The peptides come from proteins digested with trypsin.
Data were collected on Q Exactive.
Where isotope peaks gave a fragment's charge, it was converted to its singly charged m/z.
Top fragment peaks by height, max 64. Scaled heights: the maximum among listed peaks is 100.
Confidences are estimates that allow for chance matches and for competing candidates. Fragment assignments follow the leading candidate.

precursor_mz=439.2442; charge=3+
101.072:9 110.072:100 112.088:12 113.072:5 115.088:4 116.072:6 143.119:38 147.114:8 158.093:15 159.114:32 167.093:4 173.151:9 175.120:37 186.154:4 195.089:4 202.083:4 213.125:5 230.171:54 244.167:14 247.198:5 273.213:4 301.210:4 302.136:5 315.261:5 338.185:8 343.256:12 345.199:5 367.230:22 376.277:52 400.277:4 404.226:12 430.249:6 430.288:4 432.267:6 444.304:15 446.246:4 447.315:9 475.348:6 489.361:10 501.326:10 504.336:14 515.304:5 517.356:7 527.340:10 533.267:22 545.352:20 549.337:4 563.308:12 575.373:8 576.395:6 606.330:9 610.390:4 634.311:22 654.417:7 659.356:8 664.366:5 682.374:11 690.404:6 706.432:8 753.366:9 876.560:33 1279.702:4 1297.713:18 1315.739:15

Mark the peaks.
175.120 -> y1 +R, 404.226 -> y3 +TQ, 533.267 -> y4 +E, 343.256 -> b1 +[TMT6plex]-I, 444.304 -> b2 +T, 545.352 -> b3 +T, 158.093 -> y1-NH3, 753.366 -> y6-H2O, 527.340 -> b3-H2O, 315.261 -> a1, 517.356 -> a3, 101.072 -> imm. Q, 110.072 -> imm. H, 112.088 -> imm. R-NH3, 230.171 -> tag ion

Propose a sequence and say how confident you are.
[TMT6plex]-ITTHTETQR
Confidence: 99%

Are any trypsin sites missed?
No missed sites.

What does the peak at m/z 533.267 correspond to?
The ion observed at m/z 533.267 is y4. It represents the last 4 residues (ETQR), charge 1+.

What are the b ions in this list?
b1, b2 and b3.